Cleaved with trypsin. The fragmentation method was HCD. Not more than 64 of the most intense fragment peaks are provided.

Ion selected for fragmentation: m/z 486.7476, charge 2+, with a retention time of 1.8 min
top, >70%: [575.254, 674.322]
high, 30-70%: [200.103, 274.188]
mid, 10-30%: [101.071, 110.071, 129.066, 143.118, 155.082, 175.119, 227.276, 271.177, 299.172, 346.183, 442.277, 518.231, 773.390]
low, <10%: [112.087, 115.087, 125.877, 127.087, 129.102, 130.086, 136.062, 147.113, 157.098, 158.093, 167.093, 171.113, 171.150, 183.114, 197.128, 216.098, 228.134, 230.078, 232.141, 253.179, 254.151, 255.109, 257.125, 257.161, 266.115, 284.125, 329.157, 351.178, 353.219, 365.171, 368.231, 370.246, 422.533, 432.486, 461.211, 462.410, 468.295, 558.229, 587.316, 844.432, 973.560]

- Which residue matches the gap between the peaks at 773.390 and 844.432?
  The gap is 71.042, which matches alanine (A), residue mass 71.037.

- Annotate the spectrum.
  m/z 175.119: y1 +R
m/z 232.141: y2 +G
m/z 346.183: y3 +N
m/z 461.211: y4 +D
m/z 518.231: y5 +G
m/z 575.254: y6 +G
m/z 674.322: y7 +V
m/z 773.390: y8 +V
m/z 844.432: y9 +A
m/z 129.066: b2 +GA
m/z 200.103: b3 +A
m/z 299.172: b4 +V
m/z 158.093: y1-17
m/z 329.157: y3-17
m/z 558.229: y6-17
m/z 101.071: a2
m/z 271.177: a4
m/z 129.102: internal VG-28
m/z 143.118: internal AV-28
m/z 157.098: internal VG
m/z 171.113: internal AV
m/z 230.078: internal DN
m/z 112.087: R-17 immonium

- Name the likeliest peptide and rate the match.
  GAAVVGGDNGR (99%)

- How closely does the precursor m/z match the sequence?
  With a calculated m/z of 486.7465, the error comes to +2.3 ppm.

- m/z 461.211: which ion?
  The peak at m/z 461.211 is assigned to y4, which represents the last 4 residues (DNGR), charge 1+.

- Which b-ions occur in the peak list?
  b2, b3 and b4.

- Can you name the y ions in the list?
  y1, y2, y3, y4, y5, y6, y7, y8 and y9.